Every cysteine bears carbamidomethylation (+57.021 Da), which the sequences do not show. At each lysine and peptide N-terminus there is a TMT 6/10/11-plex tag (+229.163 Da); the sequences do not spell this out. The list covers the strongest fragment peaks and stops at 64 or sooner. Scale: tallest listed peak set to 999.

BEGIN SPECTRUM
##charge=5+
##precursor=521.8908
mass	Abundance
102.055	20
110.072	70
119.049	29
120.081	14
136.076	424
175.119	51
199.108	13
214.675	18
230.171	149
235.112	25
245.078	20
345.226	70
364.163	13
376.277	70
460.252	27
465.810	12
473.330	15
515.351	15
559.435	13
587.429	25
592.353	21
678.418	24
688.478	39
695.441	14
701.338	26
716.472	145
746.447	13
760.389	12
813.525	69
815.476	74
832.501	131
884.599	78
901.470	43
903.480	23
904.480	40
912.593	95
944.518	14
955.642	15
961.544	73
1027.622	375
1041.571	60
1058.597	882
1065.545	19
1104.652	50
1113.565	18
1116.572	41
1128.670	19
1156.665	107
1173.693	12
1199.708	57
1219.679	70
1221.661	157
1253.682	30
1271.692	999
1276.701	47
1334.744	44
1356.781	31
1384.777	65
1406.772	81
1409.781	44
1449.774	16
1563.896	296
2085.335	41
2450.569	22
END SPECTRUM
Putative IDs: {"KEPVDEDLYPEHYRK": "99%"}
Mods: only the fixed ones
Monoisotopic mass: 2604.4156 Da
Error: +0.8 ppm
Explained intensity: 78%
Bonds covered: 13 of 14
Source protein: DNA (cytosine-5)-methyltransferase 1 (DNMT1, P26358)
Location: 961-975
Species: Homo sapiens
Neutral mass: 2604.418 Da
Residues the ladder does not order: Y13-R14
Ions assigned:
- y1, 376.277
- y3, 695.441
- y4, 832.501
- y5, 961.544
- y6, 1058.597
- y7, 1221.661
- y8, 1334.744
- y9, 1449.774
- b1, 587.429
- b2, 716.472
- b3, 813.525
- b4, 912.593
- b5, 1027.622
- b6, 1156.665
- b7, 1271.692
- b8, 1384.777
- y2-NH3, 515.351
- y3-NH3, 678.418
- y4-NH3, 815.476
- y5-NH3, 944.518
- y6-NH3, 1041.571
- b7-H2O, 1253.682
- a1, 559.435
- a2, 688.478
- a4, 884.599
- a6, 1128.670
- a8, 1356.781
- int. DE, 245.078
- int. PEH, 364.163
- imm E, 102.055
- imm H, 110.072
- imm Y, 136.076
- cleaved tag, 230.171

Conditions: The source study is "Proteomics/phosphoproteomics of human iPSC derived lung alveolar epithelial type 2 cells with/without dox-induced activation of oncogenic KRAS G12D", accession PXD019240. The sample originates from Homo sapiens. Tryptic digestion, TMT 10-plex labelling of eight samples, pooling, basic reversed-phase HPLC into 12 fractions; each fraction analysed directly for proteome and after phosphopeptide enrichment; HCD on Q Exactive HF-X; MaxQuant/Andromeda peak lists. Protein cleavage by trypsin. Acquisition was done on Q Exactive HF-X. Fragment peaks have been charge-reduced to 1+ wherever their charge could be determined.